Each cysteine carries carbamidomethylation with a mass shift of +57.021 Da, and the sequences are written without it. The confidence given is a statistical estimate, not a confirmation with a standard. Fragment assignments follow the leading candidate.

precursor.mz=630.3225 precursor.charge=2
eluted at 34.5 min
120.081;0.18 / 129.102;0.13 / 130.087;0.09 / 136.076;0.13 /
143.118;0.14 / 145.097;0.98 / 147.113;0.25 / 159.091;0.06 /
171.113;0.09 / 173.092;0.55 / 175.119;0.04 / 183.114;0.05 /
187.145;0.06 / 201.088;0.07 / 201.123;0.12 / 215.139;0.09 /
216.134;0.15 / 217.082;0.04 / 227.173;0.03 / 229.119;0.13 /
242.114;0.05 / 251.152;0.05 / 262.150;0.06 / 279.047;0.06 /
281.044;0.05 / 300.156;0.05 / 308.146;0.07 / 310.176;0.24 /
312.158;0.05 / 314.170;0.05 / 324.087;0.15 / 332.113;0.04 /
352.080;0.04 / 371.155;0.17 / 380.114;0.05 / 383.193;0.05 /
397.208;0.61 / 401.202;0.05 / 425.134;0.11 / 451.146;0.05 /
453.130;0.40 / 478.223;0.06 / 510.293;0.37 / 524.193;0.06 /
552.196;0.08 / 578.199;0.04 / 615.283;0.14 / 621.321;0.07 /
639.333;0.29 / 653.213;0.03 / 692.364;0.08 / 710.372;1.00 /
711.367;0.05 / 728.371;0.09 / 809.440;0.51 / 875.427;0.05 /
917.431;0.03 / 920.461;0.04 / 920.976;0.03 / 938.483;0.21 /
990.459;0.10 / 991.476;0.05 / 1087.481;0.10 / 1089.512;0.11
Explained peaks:
* 175.119 = y1 +R
* 262.150 = y2 +S
* 478.223 = y4 +SE
* 615.283 = y5 +H
* 308.146 = y5++
* 728.371 = y6 +I
* 875.427 = y7 +F
* 990.459 = y8 +D
* 1089.512 = y9 +V
* 171.113 = b2 +GL
* 710.372 = y6-H2O
* 143.118 = a2
* 621.321 = parent-H2O++
* 120.081 = imm. F
Ranking:
1. GLVDFIHSESR (99%)
Modified residues: none
Chemical formula: C55H86N16O18
Protein match: Formate dehydrogenase-O major subunit (fdoG, P32176)
Protein's organism: Escherichia coli
Neutral mass: 1258.630 Da

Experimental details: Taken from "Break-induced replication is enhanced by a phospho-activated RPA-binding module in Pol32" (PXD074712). The study covers Escherichia coli and Saccharomyces cerevisiae. Sample conditions: material: recombinant Trx-Pol32 RBM (aa 248-264) fusion protein expressed in E. coli; treatment: in vitro kinase reaction with TAP-tagged Cdc5. The digesting enzyme was trypsin. Spectra were recorded on Orbitrap Exploris 480 using HCD fragmentation.